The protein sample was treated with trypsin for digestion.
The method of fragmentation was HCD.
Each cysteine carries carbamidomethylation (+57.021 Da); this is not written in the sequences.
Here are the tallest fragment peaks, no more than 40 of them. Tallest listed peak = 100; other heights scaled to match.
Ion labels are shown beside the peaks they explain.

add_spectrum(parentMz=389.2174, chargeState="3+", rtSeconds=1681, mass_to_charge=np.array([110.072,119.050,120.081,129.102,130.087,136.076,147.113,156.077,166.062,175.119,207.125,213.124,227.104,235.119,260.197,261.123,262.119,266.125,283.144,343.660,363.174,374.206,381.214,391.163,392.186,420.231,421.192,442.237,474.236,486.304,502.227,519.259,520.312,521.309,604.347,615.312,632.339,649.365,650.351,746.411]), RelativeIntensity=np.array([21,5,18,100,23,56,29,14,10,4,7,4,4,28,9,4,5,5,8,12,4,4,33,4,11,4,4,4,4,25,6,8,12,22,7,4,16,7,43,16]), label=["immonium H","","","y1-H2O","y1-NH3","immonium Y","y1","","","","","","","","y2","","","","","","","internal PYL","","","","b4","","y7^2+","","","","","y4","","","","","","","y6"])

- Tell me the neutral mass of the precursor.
  1164.630 Da, i.e. (m/z − 1.00728) × 3.

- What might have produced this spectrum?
  GKPHPEPYLK (prob. 99%)